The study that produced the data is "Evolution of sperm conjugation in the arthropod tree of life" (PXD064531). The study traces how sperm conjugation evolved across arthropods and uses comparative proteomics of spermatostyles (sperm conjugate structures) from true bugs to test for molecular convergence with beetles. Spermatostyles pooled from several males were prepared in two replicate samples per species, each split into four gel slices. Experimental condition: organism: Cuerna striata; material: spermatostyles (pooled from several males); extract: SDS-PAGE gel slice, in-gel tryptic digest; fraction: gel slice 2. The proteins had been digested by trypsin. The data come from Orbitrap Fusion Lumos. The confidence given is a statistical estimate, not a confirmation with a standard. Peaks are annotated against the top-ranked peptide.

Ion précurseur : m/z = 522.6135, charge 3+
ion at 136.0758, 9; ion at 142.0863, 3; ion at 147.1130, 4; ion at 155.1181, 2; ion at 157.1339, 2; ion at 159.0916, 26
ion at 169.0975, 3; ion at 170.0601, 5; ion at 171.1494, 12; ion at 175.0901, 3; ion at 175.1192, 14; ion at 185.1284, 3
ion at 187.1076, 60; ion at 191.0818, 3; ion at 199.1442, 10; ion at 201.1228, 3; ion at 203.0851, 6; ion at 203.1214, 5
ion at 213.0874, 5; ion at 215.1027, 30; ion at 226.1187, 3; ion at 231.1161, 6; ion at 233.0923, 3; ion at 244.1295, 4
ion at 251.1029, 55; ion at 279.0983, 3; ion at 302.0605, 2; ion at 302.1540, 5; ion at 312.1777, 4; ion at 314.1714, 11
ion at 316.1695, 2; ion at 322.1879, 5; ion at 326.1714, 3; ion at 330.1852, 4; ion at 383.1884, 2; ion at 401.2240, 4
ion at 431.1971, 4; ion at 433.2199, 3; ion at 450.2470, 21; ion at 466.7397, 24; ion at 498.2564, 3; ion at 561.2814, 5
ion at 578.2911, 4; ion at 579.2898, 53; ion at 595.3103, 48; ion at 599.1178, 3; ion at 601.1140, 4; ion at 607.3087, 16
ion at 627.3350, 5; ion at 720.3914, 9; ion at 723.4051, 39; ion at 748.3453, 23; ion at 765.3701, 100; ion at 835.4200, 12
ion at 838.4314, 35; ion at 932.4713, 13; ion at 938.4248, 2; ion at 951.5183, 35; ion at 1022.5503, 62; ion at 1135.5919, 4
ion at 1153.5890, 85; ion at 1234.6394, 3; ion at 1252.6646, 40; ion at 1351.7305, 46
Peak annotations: 157.1339 (int. AL-28); 159.0916 (immonium W); 171.1494 (int. VV-28); 175.0901 (int. MA-28); 175.1192 (y1); 185.1284 (int. AL); 187.1076 (a2); 199.1442 (int. VV); 203.0851 (int. MA); 203.1214 (int. VM-28); 215.1027 (b2); 231.1161 (int. VM); 244.1295 (int. DK); 302.1540 (int. VMA); 312.1777 (y2); 314.1714 (b3); 316.1695 (int. MAL); 330.1852 (int. VVM); 401.2240 (int. VVMA); 431.1971 (int. MALD); 498.2564 (y3); 595.3103 (y4); 723.4051 (y5); 838.4314 (y6); 951.5183 (y7); 1022.5503 (y8); 1135.5919 (y9-18); 1153.5890 (y9); 1252.6646 (y10); 1351.7305 (y11)
Match: DVVVMALDKPWHR
P(correct): 99%
Formula: C71H112N20O18S
Calculated mass: 1564.8184 Da
Matched intensity: 60%
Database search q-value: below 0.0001
From protein: LIM zinc-binding domain-containing protein (g.16566, A0A1B6FL25)
Protein positions: 84-96
Order not fixed by the main ion series: D1-V2